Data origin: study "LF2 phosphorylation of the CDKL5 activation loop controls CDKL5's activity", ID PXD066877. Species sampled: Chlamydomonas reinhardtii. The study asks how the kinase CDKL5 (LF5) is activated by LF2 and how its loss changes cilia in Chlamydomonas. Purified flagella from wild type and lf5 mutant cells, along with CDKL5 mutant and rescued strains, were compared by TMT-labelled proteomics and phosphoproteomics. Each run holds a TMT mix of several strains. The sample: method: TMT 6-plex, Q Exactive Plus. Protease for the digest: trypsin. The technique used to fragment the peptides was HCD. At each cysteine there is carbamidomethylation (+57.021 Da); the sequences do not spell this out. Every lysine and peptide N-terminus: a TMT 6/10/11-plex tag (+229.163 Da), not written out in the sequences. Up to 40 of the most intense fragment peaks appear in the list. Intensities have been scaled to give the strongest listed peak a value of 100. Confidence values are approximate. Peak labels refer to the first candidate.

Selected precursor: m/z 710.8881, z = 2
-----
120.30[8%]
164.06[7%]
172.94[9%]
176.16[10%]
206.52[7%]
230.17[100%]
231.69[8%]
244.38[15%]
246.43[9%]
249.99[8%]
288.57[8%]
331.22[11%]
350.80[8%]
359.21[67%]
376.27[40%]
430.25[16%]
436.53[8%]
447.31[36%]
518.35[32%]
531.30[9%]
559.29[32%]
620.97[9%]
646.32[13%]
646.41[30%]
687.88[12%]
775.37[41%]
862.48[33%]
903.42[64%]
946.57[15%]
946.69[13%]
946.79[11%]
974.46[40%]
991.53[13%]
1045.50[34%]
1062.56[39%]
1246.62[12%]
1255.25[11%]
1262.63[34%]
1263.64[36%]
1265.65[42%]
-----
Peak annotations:
intact tag: 230.17
b1+: 359.21
b6+: 903.42
b5+: 775.37
y1+: 376.27
b7+: 974.46
y8+: 1062.56
y2+: 447.31
b8+: 1045.50
y6+: 862.48
y3+: 518.35
b3+: 559.29
y4+: 646.41
b2+: 430.25
b4+: 646.32
y7+: 991.53
a1+: 331.22
a3+: 531.30
Proposed sequence: EAQ(deam)SEQAAK, probability 99%
Modifications: deamidation on Q3
Chemical formula: C54[13C]8H103N13[15N]2O22
Error: +0.4 ppm
Intensity explained: 68%
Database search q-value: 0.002
From protein: Flagellar radial spoke protein 2 (RSP2, Q6UBQ3)
Observed mass: 1419.762 Da
Order not fixed by the main ion series: none